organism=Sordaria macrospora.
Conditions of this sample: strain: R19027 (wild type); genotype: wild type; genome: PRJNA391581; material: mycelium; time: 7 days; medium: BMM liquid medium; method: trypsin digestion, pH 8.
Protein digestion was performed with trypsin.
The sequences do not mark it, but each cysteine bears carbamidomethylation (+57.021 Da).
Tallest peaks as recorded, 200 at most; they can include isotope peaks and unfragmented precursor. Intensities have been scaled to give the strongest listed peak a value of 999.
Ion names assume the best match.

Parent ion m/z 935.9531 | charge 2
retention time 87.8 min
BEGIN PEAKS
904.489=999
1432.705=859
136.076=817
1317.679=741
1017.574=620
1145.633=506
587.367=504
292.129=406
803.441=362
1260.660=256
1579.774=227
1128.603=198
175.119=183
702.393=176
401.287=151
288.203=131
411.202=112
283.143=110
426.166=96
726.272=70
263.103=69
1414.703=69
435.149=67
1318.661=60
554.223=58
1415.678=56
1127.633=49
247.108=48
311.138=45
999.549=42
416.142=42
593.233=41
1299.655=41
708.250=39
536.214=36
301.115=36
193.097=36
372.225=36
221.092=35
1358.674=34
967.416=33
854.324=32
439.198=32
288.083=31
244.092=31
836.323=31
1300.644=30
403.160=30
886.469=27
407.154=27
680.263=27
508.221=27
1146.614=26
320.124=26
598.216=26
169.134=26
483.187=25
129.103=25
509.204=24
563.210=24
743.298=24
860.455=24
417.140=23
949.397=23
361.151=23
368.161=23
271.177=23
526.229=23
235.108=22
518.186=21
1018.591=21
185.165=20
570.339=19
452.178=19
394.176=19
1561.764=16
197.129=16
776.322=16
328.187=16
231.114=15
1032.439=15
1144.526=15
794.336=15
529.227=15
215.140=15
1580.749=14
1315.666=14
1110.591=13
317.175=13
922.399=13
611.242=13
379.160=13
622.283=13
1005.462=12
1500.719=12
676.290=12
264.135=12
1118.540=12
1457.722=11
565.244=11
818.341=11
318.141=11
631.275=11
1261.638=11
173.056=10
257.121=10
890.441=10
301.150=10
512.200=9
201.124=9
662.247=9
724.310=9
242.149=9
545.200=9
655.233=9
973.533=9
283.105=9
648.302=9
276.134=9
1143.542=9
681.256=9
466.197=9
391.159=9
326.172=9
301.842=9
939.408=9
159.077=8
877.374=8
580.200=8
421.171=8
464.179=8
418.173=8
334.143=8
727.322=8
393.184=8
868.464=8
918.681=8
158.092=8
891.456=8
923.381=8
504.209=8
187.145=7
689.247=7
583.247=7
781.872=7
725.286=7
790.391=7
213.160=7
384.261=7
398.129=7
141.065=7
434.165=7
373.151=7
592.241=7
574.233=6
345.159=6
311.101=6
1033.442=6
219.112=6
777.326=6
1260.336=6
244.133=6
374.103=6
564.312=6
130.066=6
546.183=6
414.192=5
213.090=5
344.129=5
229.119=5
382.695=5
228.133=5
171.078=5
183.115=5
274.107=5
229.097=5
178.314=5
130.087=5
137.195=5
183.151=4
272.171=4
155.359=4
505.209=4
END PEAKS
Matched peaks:
m/z 904.489: y(7)
m/z 1432.705: y(12)
m/z 136.076: Imm-Y
m/z 1317.679: y(11)
m/z 1017.574: y(8)
m/z 1145.633: y(9)
m/z 587.367: y(4)
m/z 292.129: b(3)
m/z 803.441: y(6)
m/z 1260.660: y(10)
m/z 1579.774: y(13)
m/z 1128.603: y(9)-NH3
m/z 175.119: y(1)
m/z 702.393: y(5)
m/z 401.287: y(3)
m/z 288.203: y(2)
m/z 411.202: a(4)
m/z 283.143: internal YF-CO
m/z 426.166: internal YFD
m/z 726.272: b(7)
m/z 263.103: internal FD
m/z 1414.703: y(12)-H2O
m/z 435.149: internal FDGD
m/z 554.223: b(5)
m/z 1415.678: y(12)-NH3
m/z 311.138: internal YF
m/z 416.142: internal DGDQ
m/z 593.233: b(6)-H2O
m/z 536.214: b(5)-H2O
m/z 301.115: internal GDQ
m/z 193.097: internal GY-CO
m/z 221.092: internal GY
m/z 967.416: b(9)
m/z 854.324: b(8)
m/z 439.198: b(4)
m/z 288.083: internal DGD
m/z 244.092: internal DQ
m/z 836.323: b(8)-H2O
m/z 403.160: internal TDW
m/z 320.124: internal FDG
m/z 483.187: internal GYFD
m/z 949.397: b(9)-H2O
m/z 368.161: internal GYF
m/z 271.177: y(2)-NH3
m/z 526.229: a(5)
m/z 235.108: internal FD-CO
m/z 570.339: y(4)-NH3
m/z 1561.764: y(13)-H2O
m/z 197.129: internal LT-H2O
m/z 215.140: internal LT
m/z 611.242: b(6)
m/z 264.135: a(3)
m/z 173.056: internal DG
m/z 242.149: internal QL
m/z 158.092: y(1)-NH3
m/z 504.209: internal TTDW
m/z 187.145: internal LT-CO
m/z 583.247: a(6)
m/z 781.872: y(13)-NH3(2+)
m/z 790.391: y(13)(2+)
m/z 384.261: y(3)-NH3
m/z 564.312: y(9)-H2O(2+)
m/z 505.209: internal TTDW isotope
Top candidate: AGYFDGDQLTTDWLLR
ID confidence: 0.99
Competing matches: none
Modifications: none
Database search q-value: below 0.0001
Cleavage: one end was not made by the enzyme